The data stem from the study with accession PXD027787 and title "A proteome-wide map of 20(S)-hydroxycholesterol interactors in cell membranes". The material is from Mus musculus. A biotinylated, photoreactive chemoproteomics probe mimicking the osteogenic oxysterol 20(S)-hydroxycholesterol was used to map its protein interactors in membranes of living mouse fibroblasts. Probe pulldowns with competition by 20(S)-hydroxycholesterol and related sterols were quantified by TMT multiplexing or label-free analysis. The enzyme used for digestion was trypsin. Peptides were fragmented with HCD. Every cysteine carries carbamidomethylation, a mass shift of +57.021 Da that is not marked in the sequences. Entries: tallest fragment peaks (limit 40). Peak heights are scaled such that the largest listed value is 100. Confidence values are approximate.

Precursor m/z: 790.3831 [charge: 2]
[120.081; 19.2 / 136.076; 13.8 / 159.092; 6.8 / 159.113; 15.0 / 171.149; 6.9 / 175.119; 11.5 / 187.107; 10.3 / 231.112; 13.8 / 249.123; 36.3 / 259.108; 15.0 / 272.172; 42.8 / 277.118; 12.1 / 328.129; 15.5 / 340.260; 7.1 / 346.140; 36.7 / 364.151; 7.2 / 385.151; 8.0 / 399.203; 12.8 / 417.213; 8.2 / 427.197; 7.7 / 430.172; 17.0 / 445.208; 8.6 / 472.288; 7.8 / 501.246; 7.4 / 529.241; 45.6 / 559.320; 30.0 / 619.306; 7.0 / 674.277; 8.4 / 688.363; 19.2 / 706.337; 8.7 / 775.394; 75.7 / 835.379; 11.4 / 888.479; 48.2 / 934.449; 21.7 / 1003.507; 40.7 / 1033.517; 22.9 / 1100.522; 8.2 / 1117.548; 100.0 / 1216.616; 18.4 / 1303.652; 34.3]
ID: EFSVNDLSESSIPR
Reliability: very strong
Alternative assignments: none in contention
Elemental formula: C67H106N18O26 | Theoretical neutral mass: 1578.7526 Da | Matched intensity: 71% | Bonds covered: 11 of 13 | Protein match: Motile sperm domain-containing protein 2 (Mospd2, Q9CWP6) | Species: Mus musculus | Observed mass: 1578.752 Da | Stretches of unproven order: E1-F2, S11-I12
Assignments:
120.081,imm(F)
159.113,int SV-CO
175.119,y1
187.107,int SV
249.123,a2
259.108,b2-H2O
272.172,y2
277.118,b2
346.140,b3-H2O
364.151,b3
445.208,b4-H2O
472.288,y4
559.320,y5
674.277,b6-H2O
688.363,y6
775.394,y7
888.479,y8
1003.507,y9
1100.522,y10-NH3
1117.548,y10
1216.616,y11
1303.652,y12